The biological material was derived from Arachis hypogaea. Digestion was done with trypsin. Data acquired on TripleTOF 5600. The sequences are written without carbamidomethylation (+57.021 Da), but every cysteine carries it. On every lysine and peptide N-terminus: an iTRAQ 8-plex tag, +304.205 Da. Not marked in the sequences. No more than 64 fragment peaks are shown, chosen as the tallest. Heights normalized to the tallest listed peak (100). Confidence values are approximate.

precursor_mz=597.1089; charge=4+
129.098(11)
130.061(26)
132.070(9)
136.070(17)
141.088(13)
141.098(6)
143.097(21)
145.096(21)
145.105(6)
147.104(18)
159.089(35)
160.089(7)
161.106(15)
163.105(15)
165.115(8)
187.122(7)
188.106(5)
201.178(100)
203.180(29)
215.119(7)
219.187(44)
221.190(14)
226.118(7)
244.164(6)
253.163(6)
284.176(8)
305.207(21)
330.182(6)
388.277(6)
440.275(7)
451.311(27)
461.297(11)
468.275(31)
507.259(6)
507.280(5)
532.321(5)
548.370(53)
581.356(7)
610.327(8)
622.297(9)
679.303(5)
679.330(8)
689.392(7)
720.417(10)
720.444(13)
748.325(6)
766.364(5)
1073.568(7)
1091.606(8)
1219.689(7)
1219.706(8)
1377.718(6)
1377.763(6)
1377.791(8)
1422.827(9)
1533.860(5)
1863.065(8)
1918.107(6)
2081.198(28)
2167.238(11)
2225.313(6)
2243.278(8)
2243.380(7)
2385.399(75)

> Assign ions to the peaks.
2385.399 [precursor]; 548.370 [y2]; 468.275 [b1]; 451.311 [y1]; 720.444 [b3-NH3]; 1091.606 [b6]; 581.356 [b2]; 1219.689 [b8]; 440.275 [a1]; 1918.107 [b11-NH3]

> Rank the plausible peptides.
YLRPQEAGWKPK
Confidence: secure, 99%

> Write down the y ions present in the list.
y1 and y2.

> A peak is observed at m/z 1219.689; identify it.
Identity of m/z 1219.689: b8 - the first 8 residues (YLRPQEAG), charge 1+.

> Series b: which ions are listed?
b1, b2, b6 and b8.

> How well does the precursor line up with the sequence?
The m/z should be 597.1097 in theory, so the error is -1.3 ppm.